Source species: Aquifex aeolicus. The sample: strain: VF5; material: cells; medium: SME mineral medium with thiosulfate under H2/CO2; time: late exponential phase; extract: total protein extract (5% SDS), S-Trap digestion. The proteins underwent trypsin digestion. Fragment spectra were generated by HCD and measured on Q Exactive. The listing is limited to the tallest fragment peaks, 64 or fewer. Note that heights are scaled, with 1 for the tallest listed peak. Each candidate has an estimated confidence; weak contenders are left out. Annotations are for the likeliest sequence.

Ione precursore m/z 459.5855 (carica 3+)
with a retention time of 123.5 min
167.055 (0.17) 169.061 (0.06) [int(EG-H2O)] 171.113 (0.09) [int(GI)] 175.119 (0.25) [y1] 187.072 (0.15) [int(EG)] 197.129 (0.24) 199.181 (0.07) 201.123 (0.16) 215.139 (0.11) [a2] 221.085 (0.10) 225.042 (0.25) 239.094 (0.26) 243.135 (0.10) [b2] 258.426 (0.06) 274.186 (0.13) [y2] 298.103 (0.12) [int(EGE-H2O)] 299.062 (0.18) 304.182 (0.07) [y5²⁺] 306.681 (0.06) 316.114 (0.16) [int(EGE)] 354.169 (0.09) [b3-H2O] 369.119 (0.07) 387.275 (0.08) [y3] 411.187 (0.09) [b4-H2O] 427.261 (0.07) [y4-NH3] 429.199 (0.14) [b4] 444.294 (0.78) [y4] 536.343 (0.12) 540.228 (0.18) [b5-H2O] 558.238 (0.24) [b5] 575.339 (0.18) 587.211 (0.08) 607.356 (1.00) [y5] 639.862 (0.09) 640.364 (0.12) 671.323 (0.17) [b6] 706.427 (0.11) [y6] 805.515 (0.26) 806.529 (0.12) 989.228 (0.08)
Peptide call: ELEGEIVYGIVR
Confidence in the match: 0.99
Could also be: none found
PTMs: none; Chemical formula: C62H101N15O20; Calculated mass: 1375.7347 Da; Share of listed intensity explained: 61%; Cleavages seen: 9 of 11; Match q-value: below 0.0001; Taxon: Aquifex aeolicus; Order taken from the database: E1-L2, E3-G4